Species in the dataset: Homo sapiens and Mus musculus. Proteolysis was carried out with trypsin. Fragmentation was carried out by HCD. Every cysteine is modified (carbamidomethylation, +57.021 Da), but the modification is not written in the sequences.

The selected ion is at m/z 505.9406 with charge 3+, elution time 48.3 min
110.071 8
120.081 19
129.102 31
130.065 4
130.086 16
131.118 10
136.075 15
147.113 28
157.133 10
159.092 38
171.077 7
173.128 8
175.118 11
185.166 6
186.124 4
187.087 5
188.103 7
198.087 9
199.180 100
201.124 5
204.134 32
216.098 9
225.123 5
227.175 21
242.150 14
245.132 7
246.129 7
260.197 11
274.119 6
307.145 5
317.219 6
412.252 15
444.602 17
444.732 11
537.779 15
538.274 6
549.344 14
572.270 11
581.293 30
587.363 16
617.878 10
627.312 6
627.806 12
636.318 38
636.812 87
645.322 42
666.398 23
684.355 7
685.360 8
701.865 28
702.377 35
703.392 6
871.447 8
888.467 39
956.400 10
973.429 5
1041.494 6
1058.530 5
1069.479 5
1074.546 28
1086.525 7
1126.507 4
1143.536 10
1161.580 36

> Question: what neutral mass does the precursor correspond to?
The neutral mass is 1514.800 Da, from (m/z − 1.00728) × 3.

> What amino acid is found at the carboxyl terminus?
The residue is lysine (K).

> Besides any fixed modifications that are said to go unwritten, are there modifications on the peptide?
The answer is no.

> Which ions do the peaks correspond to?
199.180 a2; 636.812 y10-NH3++; 645.322 y10++; 888.467 y7; 636.318 y10-H2O++; 159.092 imm. W; 1161.580 y9; 204.134 y2; 129.102 y1-H2O; 581.293 y9++; 147.113 y1; 701.865 y11++; 1074.546 y8; 227.175 b2; 587.363 y5; 130.086 y1-NH3; 537.779 y8++; 242.150 int(IQ); 198.087 int(QS-H2O); 216.098 int(QS); 685.360 b11++; 871.447 y7-NH3; 188.103 int(QS-CO); 274.119 int(SW); 317.219 y3; 186.124 y2-H2O

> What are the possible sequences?
* IIQSWWDRNLGK (confidence 99%)